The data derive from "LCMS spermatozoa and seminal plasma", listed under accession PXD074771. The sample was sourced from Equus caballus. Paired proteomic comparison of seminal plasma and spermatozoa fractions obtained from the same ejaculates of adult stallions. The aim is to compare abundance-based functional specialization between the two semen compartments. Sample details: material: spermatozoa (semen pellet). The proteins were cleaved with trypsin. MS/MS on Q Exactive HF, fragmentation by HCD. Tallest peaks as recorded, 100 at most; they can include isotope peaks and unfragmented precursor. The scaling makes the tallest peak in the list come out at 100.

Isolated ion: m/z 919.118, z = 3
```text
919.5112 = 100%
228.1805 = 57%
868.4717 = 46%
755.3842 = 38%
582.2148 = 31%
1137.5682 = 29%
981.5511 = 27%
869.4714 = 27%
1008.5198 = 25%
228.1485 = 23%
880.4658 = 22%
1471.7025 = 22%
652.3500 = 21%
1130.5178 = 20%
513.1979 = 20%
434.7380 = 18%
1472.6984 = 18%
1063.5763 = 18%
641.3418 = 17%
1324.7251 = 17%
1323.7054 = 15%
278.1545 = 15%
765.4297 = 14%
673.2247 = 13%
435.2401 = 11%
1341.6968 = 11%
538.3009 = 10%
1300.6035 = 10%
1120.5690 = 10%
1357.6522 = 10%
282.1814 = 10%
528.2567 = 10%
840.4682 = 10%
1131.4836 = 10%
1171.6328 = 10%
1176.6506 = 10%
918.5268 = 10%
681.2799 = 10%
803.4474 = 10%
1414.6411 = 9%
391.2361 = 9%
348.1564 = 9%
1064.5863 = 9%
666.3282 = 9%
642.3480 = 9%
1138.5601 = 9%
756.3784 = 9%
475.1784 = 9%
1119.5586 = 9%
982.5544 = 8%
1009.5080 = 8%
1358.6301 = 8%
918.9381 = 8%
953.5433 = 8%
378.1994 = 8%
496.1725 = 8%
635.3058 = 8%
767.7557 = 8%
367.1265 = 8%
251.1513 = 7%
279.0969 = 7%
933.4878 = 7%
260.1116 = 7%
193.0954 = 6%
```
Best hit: HLYNINLLSSEGGGYEQDINFLMK - high, 99%
Formula: C123H187N31O39S
Share of listed intensity explained: 46%
Bond coverage: 18 of 23
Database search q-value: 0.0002
Protein match: Angiotensin-converting enzyme (ACE, F6ZSR4)
Stretches of unproven order: H1-L2, Y3-N4, S9-E11, M23-K24
Ion assignments:
| m/z | ion |
|---|---|
| 278.15 | y2 |
| 391.24 | y3 |
| 538.30 | y4 |
| 652.35 | y5 |
| 765.43 | y6 |
| 880.47 | y7 |
| 1008.52 | y8 |
| 1137.57 | y9 |
| 1300.60 | y10 |
| 1357.65 | y11 |
| 1471.70 | y13 |
| 251.15 | b2 |
| 528.26 | b4 |
| 641.34 | b5 |
| 755.38 | b6 |
| 378.20 | b6²⁺ |
| 868.47 | b7 |
| 434.74 | b7²⁺ |
| 981.55 | b8 |
| 1341.70 | b12 |
| 1119.56 | y9-H2O |
| 435.24 | b7²⁺+i |
| 642.35 | b5+i |
| 869.47 | b7+i |
| 982.55 | b8+i |
| 1120.57 | y9-H2O+i |
| 1472.70 | y13+i |